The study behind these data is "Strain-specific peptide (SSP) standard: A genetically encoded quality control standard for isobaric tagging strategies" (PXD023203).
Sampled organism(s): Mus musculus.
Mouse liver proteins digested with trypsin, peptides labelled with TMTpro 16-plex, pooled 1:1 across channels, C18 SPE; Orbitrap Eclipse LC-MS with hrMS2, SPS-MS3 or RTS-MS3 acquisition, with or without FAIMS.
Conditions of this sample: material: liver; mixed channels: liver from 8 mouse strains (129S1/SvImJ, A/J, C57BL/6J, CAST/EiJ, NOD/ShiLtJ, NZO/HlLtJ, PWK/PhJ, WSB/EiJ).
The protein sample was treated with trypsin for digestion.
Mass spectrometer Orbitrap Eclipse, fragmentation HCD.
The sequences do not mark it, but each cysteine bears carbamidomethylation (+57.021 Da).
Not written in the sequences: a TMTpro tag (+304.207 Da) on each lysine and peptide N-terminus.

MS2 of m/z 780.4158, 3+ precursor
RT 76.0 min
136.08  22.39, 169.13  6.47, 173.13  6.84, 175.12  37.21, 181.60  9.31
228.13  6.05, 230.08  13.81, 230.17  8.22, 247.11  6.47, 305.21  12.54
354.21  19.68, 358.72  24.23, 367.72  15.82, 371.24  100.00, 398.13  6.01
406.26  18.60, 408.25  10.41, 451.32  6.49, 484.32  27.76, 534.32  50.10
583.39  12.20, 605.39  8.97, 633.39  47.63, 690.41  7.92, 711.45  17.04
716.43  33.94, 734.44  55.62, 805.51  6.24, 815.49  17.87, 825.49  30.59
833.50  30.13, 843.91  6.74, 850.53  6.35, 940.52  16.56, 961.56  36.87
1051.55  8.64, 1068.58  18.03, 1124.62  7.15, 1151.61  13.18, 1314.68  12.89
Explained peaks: 175.12 y1 | 371.24 y3 | 484.32 y4 | 583.39 y5 | 711.45 y7 | 825.49 y8 | 940.52 y9 | 1068.58 y10 | 406.26 b1 | 534.32 b2 | 633.39 b3 | 734.44 b4 | 833.50 b5 | 961.56 b6 | 1124.62 b7 | 354.21 y3-17 | 1051.55 y10-17 | 1151.61 y11-64 | 1314.68 y12-64 | 716.43 b4-18 | 815.49 b5-18 | 605.39 a3 | 805.51 a5 | 228.13 int QV | 136.08 Y immonium | 305.21 tag ion
Assignment: TQVTVQYM[Oxidation]QDNGAVIPVR (near certain, 99%)
Modifications: oxidation on M8
Theoretical neutral mass: 2338.2276 Da
Precursor mass error: -0.9 ppm
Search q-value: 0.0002
Order not shown by the fragments: G12-A13, P16-V17